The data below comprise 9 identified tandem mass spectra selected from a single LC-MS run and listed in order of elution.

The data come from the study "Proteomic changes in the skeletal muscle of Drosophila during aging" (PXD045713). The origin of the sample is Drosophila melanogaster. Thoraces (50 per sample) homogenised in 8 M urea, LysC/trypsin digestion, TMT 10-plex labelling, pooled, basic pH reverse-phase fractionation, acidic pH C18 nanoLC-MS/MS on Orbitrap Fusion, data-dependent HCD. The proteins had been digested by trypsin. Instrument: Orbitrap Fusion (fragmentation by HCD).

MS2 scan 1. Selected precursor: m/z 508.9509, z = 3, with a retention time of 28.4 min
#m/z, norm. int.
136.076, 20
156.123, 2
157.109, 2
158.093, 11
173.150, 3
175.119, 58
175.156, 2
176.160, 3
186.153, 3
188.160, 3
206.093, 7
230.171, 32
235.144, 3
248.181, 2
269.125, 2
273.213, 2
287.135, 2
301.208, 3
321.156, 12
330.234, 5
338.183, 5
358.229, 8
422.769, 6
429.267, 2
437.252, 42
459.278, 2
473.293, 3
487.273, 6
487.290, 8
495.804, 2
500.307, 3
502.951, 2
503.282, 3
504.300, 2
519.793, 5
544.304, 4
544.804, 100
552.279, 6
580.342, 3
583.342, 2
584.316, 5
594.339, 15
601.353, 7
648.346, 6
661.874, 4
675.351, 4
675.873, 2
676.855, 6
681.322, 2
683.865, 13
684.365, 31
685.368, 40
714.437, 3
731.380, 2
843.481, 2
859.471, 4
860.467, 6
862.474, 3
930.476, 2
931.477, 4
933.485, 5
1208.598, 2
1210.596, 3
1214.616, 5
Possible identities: {"(+229.16)-QEK(+229.16)EDVYR": 0.99}
Elemental formula: C61[13C]8H111N15[15N]2O21 | Intensity explained: 64%
Labelled peaks: [(136.08, "immonium Y"), (157.11, "y1-H2O"), (158.09, "y1-NH3"), (175.12, "y1"), (230.17, "intact tag"), (321.16, "y2-NH3"), (330.23, "a1"), (338.18, "y2"), (358.23, "b1"), (422.77, "b3++"), (437.25, "y3"), (459.28, "a2"), (487.27, "b2"), (487.29, "b4++"), (502.95, "p-H2O+++"), (503.28, "p-NH3+++"), (519.79, "y6++"), (544.80, "b5++"), (552.28, "y4"), (584.32, "y7++"), (594.34, "b6++"), (675.87, "b7++"), (681.32, "y5"), (731.38, "internal EK(+229.16)ED")]

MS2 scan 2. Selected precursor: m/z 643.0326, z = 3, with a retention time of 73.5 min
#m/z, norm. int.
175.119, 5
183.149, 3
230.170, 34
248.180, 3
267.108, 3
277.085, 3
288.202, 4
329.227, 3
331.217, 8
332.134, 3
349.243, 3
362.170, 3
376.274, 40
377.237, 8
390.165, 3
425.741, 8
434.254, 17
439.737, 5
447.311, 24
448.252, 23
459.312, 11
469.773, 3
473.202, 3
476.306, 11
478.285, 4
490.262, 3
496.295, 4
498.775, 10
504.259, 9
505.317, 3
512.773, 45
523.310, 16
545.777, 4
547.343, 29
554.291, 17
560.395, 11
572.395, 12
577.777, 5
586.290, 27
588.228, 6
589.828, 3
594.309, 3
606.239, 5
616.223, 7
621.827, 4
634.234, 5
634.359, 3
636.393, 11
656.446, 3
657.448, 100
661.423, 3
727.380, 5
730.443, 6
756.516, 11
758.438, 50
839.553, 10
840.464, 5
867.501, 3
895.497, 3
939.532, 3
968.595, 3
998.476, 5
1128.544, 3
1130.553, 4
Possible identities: {"(+229.16)-FVAPNHEM(+15.99)VPLAK(+229.16)": 0.99}
Elemental formula: C83[13C]8H145N19[15N]2O22S | Intensity explained: 68%
Labelled peaks: [(230.17, "intact tag"), (267.11, "internal HE"), (277.09, "internal EM(+15.99)"), (329.23, "y4++"), (349.24, "a1"), (376.27, "y1"), (377.24, "b1"), (439.74, "b6-NH3++"), (447.31, "y2"), (448.25, "b6++"), (473.20, "internal EM(+15.99)VP"), (476.31, "b2"), (504.26, "b7-NH3++"), (512.77, "b7++"), (547.34, "b3"), (560.40, "y3"), (577.78, "b8-NH3++"), (586.29, "b8++"), (657.45, "y4"), (730.44, "a5"), (756.52, "y5"), (758.44, "b5"), (839.55, "y6-CH4SO"), (867.50, "a6"), (895.50, "b6"), (968.60, "y7-CH4SO")]

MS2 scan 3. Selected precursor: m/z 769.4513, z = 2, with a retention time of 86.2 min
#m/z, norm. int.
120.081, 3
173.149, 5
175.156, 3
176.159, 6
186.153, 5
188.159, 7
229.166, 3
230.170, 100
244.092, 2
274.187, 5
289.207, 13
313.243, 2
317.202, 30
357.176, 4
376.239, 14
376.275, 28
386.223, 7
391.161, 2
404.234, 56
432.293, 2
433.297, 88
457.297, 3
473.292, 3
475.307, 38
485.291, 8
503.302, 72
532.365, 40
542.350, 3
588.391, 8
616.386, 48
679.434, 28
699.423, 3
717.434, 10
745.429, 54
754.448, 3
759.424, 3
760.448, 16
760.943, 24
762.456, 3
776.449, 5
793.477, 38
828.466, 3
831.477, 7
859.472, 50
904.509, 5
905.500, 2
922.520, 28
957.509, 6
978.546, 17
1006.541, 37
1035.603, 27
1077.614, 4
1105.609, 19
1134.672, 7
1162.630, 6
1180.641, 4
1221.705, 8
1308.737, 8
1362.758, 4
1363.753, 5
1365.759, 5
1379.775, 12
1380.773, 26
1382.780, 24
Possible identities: {"(+229.16)-SSVLENFVGK(+229.16)": 0.99}
Elemental formula: C64[13C]8H118N14[15N]2O20 | Intensity explained: 86%
Labelled peaks: [(120.08, "immonium F"), (230.17, "intact tag"), (244.09, "internal EN"), (289.21, "a1"), (317.20, "b1"), (357.18, "internal LEN"), (376.24, "a2"), (376.28, "y1"), (386.22, "b2-H2O"), (391.16, "internal ENF"), (404.23, "b2"), (433.30, "y2"), (475.31, "a3"), (485.29, "b3-H2O"), (503.30, "b3"), (532.37, "y3"), (588.39, "a4"), (616.39, "b4"), (679.43, "y4"), (717.43, "a5"), (745.43, "b5"), (760.45, "p-H2O++"), (760.94, "p-NH3++"), (776.45, "y5-NH3"), (793.48, "y5"), (831.48, "a6"), (859.47, "b6"), (904.51, "y6-H2O"), (905.50, "y6-NH3"), (922.52, "y6"), (978.55, "a7"), (1006.54, "b7"), (1035.60, "y7"), (1077.61, "a8"), (1105.61, "b8"), (1134.67, "y8"), (1162.63, "b9"), (1221.71, "y9")]

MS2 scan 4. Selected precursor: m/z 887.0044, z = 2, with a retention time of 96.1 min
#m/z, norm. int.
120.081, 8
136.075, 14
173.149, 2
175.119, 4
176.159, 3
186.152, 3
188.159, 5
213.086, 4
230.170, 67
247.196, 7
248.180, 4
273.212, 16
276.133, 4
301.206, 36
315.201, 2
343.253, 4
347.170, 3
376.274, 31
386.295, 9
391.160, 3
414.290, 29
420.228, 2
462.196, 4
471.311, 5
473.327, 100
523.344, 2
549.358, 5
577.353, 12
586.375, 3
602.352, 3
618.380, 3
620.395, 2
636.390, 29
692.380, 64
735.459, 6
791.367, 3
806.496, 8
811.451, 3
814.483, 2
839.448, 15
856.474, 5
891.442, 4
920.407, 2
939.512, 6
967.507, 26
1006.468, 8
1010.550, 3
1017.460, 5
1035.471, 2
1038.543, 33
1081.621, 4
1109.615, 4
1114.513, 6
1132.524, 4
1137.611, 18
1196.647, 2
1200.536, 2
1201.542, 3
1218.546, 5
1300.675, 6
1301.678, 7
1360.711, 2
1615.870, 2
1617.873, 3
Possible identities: {"(+229.16)-ALYDFQAVYPK(+229.16)": 0.99}
Elemental formula: C80[13C]8H131N15[15N]2O21 | Intensity explained: 83%
Labelled peaks: [(120.08, "immonium F"), (136.08, "immonium Y"), (230.17, "intact tag"), (273.21, "a1"), (276.13, "internal FQ"), (301.21, "b1"), (347.17, "internal FQA"), (376.27, "y1"), (386.30, "a2"), (391.16, "internal DFQ"), (414.29, "b2"), (462.20, "internal DFQA"), (473.33, "y2"), (549.36, "a3"), (577.35, "b3"), (618.38, "y3-H2O"), (636.39, "y3"), (692.38, "b4"), (735.46, "y4"), (806.50, "y5"), (811.45, "a5"), (839.45, "b5"), (939.51, "a6"), (967.51, "b6"), (1010.55, "a7"), (1038.54, "b7"), (1081.62, "y7"), (1109.62, "a8"), (1137.61, "b8"), (1196.65, "y8"), (1300.68, "b9"), (1301.68, "b9 isotope")]

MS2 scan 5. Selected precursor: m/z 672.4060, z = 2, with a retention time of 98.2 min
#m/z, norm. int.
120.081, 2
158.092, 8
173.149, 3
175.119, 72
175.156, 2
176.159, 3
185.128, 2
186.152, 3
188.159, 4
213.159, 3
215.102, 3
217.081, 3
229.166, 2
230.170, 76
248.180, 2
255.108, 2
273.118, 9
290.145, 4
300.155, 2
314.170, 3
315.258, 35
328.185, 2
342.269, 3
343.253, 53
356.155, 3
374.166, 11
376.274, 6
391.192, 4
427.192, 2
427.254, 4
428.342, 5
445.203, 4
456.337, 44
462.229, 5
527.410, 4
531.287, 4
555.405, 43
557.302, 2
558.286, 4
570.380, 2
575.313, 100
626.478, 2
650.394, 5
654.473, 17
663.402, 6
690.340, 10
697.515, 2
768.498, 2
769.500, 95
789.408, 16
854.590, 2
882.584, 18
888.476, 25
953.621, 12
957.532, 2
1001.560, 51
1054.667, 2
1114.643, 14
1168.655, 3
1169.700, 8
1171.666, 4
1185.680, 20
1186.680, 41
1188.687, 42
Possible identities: {"(+229.16)-ILVVDLATDR": 0.99}
Elemental formula: C57[13C]4H107N14[15N]O18 | Intensity explained: 81%
Labelled peaks: [(158.09, "y1-NH3"), (175.12, "y1"), (185.13, "internal LA"), (213.16, "internal LV"), (215.10, "internal VD"), (217.08, "internal TD"), (230.17, "intact tag"), (273.12, "y2-NH3"), (290.15, "y2"), (300.16, "internal DLA"), (314.17, "internal VVD"), (315.26, "a1"), (328.19, "internal VDL"), (343.25, "b1"), (374.17, "y3-NH3"), (391.19, "y3"), (427.25, "internal LVVD"), (428.34, "a2"), (445.20, "y4-NH3"), (456.34, "b2"), (462.23, "y4"), (527.41, "a3"), (555.41, "b3"), (557.30, "y5-H2O"), (558.29, "y5-NH3"), (575.31, "y5"), (626.48, "a4"), (654.47, "b4"), (663.40, "p-H2O++"), (690.34, "y6"), (769.50, "b5"), (789.41, "y7"), (854.59, "a6"), (882.58, "b6"), (888.48, "y8"), (953.62, "b7"), (1001.56, "y9"), (1054.67, "b8"), (1169.70, "b9")]

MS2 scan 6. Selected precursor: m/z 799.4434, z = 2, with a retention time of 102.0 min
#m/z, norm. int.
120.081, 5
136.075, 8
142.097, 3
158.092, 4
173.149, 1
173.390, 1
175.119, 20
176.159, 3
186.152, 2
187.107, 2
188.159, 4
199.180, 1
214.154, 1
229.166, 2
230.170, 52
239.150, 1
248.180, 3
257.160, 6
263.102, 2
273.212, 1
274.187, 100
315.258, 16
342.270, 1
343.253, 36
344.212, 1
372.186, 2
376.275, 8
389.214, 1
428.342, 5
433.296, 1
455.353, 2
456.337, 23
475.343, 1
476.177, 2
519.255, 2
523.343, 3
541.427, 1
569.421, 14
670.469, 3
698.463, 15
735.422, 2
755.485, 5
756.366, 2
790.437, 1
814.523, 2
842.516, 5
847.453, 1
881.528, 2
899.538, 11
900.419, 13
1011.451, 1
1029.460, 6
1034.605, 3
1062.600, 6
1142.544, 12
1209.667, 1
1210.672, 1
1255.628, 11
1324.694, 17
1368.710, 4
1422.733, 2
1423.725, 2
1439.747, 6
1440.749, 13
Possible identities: {"(+229.16)-LILEGSGYFDVR": 0.99}
Elemental formula: C71[13C]4H117N16[15N]O21 | Intensity explained: 85%
Labelled peaks: [(120.08, "immonium F"), (136.08, "immonium Y"), (158.09, "y1-NH3"), (175.12, "y1"), (230.17, "intact tag"), (257.16, "y2-NH3"), (263.10, "internal FD"), (274.19, "y2"), (315.26, "a1"), (343.25, "b1"), (372.19, "y3-NH3"), (389.21, "y3"), (428.34, "a2"), (456.34, "b2"), (519.26, "y4-NH3"), (541.43, "a3"), (569.42, "b3"), (670.47, "a4"), (698.46, "b4"), (755.49, "b5"), (756.37, "y6"), (790.44, "p-H2O++"), (814.52, "a6"), (842.52, "b6"), (881.53, "b7-H2O"), (899.54, "b7"), (900.42, "y8"), (1011.45, "y9-H2O"), (1029.46, "y9"), (1034.61, "a8"), (1062.60, "b8"), (1142.54, "y10"), (1209.67, "b9"), (1210.67, "b9 isotope"), (1255.63, "y11"), (1324.69, "b10")]

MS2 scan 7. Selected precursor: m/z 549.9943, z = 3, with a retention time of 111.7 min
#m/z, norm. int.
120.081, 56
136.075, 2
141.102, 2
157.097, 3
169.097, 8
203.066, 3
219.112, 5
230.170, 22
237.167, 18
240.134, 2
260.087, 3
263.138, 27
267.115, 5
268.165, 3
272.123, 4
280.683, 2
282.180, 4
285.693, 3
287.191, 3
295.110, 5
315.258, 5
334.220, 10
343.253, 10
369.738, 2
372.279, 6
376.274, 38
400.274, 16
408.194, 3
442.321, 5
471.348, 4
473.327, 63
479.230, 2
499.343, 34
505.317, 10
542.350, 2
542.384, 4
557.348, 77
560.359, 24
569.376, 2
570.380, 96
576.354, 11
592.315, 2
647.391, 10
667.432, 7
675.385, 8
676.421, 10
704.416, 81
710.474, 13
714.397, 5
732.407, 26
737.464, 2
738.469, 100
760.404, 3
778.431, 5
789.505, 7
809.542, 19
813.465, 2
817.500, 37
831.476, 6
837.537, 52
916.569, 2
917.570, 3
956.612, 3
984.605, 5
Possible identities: {"(+229.16)-IVDFIVGDSPK(+229.16)": 0.99}
Elemental formula: C71[13C]8H128N14[15N]2O21 | Intensity explained: 51%
Labelled peaks: [(120.08, "immonium F"), (157.10, "internal VG"), (203.07, "internal DS"), (230.17, "intact tag"), (237.17, "y2++"), (260.09, "internal GDS"), (272.12, "internal VGD"), (280.68, "y3++"), (315.26, "a1"), (343.25, "b1"), (376.27, "y1"), (442.32, "b2"), (473.33, "y2"), (542.35, "y3-H2O"), (557.35, "b3"), (560.36, "y3"), (675.39, "y4"), (676.42, "a4"), (704.42, "b4"), (714.40, "y5-H2O"), (732.41, "y5"), (789.51, "a5"), (813.47, "y6-H2O"), (817.50, "b5"), (831.48, "y6"), (916.57, "b6")]

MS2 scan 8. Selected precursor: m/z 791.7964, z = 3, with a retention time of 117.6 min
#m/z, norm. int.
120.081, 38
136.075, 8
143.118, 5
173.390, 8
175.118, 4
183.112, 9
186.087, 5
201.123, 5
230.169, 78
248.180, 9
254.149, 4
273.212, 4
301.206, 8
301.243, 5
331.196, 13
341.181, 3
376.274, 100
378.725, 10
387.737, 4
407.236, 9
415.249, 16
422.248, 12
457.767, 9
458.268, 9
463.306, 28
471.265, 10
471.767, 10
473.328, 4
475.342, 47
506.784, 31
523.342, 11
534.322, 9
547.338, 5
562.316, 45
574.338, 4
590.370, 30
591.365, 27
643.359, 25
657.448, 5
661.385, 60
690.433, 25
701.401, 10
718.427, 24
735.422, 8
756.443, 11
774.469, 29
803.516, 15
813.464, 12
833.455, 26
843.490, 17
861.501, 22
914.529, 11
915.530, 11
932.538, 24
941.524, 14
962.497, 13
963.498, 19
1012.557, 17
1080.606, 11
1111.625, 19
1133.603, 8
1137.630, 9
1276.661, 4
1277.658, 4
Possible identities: {"(+229.16)-AVNELGQAVTSASLIVQSK(+229.16)": 0.98}
Elemental formula: C98[13C]8H183N25[15N]2O33 | Intensity explained: 36%
Labelled peaks: [(230.17, "intact tag"), (273.21, "a1"), (301.21, "b1"), (376.27, "y1"), (463.31, "y2"), (574.34, "y3-NH3"), (591.37, "y3"), (643.36, "b4"), (690.43, "y4"), (756.44, "b5"), (803.52, "y5"), (813.46, "b6"), (941.52, "b7"), (1012.56, "b8"), (1111.63, "b9")]

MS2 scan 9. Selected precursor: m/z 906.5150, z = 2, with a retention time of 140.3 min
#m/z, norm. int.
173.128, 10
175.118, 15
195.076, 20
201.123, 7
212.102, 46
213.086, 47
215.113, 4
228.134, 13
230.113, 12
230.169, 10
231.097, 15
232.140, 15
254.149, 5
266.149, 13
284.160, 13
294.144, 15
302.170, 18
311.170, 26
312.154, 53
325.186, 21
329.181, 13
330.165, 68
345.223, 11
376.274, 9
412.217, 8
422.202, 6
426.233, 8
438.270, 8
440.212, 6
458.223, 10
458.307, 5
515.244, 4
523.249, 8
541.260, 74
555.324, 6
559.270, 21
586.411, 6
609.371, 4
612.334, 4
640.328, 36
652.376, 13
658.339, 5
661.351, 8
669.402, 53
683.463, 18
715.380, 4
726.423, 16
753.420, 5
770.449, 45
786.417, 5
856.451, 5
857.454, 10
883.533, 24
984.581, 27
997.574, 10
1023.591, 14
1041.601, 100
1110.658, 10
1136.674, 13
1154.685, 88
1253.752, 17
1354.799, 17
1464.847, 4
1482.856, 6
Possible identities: {"(+42.01)-STVQTVLGTITPNLLGR": 0.99}
Elemental formula: C79H138N22O26 | Intensity explained: 82%
Labelled peaks: [(173.13, "internal TV-CO"), (175.12, "y1"), (201.12, "internal TV"), (212.10, "internal PN"), (213.09, "b2-H2O"), (215.11, "y2-NH3"), (228.13, "internal VQ"), (230.11, "internal QT"), (231.10, "b2"), (232.14, "y2"), (302.17, "a3"), (311.17, "internal TVQ-H2O"), (312.15, "b3-H2O"), (325.19, "internal PNL"), (329.18, "internal TVQ"), (330.17, "b3"), (345.22, "y3"), (426.23, "internal ITPN"), (438.27, "internal PNLL"), (440.21, "b4-H2O"), (458.22, "b4"), (458.31, "y4"), (541.26, "b5-H2O"), (555.32, "y5-NH3"), (559.27, "b5"), (640.33, "b6-H2O"), (652.38, "y6-NH3"), (658.34, "b6"), (669.40, "y6"), (770.45, "y7"), (883.53, "y8"), (984.58, "y9"), (1023.59, "y10-H2O"), (1041.60, "y10"), (1136.67, "y11-H2O"), (1154.69, "y11"), (1253.75, "y12"), (1354.80, "y13"), (1464.85, "y14-H2O"), (1482.86, "y14")]